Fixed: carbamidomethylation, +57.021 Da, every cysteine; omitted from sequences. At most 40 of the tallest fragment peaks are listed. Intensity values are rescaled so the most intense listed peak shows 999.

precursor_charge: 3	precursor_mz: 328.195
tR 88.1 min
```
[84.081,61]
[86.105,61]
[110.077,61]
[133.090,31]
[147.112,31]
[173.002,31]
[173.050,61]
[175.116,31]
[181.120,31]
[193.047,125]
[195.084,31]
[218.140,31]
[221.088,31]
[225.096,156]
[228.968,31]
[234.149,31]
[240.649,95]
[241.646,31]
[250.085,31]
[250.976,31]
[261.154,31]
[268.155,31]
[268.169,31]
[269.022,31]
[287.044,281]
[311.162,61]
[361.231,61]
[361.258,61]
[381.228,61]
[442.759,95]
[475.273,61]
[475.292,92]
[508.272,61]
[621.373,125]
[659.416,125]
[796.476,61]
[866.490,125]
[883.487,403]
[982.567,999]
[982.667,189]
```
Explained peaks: 84.081 -> imm(K-NH3) | 147.112 -> y1 | 181.120 -> y3^2+ | 361.231 -> y3 | 475.292 -> y4 | 508.272 -> b5 | 659.416 -> y6 | 796.476 -> y7 | 866.490 -> y8-NH3 | 883.487 -> y8 | 982.567 -> parent
Candidate peptides:
1. VSHAINTLK (99%)
Chemical formula: C43H75N13O13
Theoretical neutral mass: 981.5607 Da
Share of listed intensity explained: 51%
Bonds covered: 6 of 8
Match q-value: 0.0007

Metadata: The study profiles the whole proteomes of 7 Helicobacter pylori strains by LC-MS/MS. It searches the data against a non-redundant tryptic peptide database built from 52 sequenced H. pylori genomes, so that strains without a sequenced genome can also be analysed. Strains are clustered by proteome profile and compared with genome-based clustering, and phosphorylation sites are identified. Sample conditions: organism: Helicobacter pylori. Cleaved with trypsin.